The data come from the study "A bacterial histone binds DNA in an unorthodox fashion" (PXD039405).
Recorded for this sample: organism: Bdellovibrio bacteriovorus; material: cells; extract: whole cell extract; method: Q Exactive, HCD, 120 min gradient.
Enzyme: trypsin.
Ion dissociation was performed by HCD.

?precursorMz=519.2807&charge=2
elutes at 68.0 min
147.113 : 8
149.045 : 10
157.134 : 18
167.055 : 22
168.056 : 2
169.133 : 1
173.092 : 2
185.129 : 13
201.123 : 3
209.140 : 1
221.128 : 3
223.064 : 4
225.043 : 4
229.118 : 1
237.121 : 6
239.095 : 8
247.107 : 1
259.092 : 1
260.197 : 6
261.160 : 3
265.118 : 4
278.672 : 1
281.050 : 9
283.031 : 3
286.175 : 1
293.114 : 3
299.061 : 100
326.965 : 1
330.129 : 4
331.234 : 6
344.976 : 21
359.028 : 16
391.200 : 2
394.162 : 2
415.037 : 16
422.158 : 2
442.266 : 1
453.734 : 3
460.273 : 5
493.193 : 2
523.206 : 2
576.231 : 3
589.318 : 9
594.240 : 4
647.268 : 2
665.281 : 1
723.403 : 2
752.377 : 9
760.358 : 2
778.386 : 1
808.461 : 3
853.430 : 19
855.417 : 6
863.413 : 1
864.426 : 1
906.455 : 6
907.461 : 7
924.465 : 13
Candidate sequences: {"IATYEEALK": "99%"}
Modified residues: none | Theoretical neutral mass: 1036.5441 Da | Precursor mass error: +2.7 ppm | Intensity explained: 34% | Bond coverage: 8 of 8 | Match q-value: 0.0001 | Protein's organism: Bdellovibrio bacteriovorus | Precursor neutral mass: 1036.547 Da
Annotated peaks: y1 (147.113), a2 (157.134), b2 (185.129), y2 (260.197), b3 (286.175), internal-EEA (330.129), y3 (331.234), internal-TYE (394.162), internal-YEE (422.158), y4-H2O (442.266), y8-H2O²⁺ (453.734), y4 (460.273), internal-YEEA (493.193), internal-TYEE (523.206), y5 (589.318), y6 (752.377), b7-H2O (760.358), y7 (853.430), y8-H2O (906.455), y8-H2O isotope (907.461), y8 (924.465)